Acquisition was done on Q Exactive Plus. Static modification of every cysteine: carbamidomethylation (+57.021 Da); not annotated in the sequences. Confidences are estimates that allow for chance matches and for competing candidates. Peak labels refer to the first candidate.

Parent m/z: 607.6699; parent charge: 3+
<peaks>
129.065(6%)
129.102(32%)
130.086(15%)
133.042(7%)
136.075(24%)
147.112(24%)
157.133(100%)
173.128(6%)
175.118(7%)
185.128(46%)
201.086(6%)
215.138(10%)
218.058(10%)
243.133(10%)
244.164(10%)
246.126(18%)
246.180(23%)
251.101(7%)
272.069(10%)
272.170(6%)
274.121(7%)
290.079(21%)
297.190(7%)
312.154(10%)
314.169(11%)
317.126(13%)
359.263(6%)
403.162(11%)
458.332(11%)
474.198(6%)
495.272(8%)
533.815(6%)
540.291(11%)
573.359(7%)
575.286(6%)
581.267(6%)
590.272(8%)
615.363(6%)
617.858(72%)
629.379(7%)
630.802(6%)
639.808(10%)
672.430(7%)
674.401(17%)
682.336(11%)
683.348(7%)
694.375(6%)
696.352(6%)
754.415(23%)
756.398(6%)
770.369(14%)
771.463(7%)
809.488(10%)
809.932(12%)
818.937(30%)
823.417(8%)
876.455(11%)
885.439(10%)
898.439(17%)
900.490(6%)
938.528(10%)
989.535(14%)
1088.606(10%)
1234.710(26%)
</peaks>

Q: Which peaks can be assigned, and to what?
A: {"157.133": "a2", "617.858": "y11^2", "185.128": "b2", "129.102": "y1-18", "818.937": "y14^2", "1234.710": "y11", "147.112": "y1", "754.415": "y13^2", "246.180": "y2", "290.079": "int EC", "246.126": "int CL-28", "674.401": "y12^2", "130.086": "y1-17", "809.932": "y14-18^2", "403.162": "int LEC", "682.336": "b12^2", "314.169": "b3", "458.332": "y4", "809.488": "y7", "272.069": "int EC-18", "938.528": "y8", "243.133": "int LE", "215.138": "int LE-28", "274.121": "int CL", "573.359": "y5", "297.190": "int PAK", "133.042": "immonium C(cam)", "672.430": "y6", "533.815": "y9^2", "575.286": "b10^2", "359.263": "y3", "474.198": "b4"}

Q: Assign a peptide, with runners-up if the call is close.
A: ALECLPAKEHVDVIVK
Match probability: 99%

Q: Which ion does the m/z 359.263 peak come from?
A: The signal at m/z 359.263 is annotated y3: the last 3 residues (IVK), charge 1+.

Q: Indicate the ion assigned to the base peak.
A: Assignment for m/z 157.133: a2, i.e. the first 2 residues (AL), charge 1+, minus CO.

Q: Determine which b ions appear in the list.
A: b2, b3, b4, b10 and b12.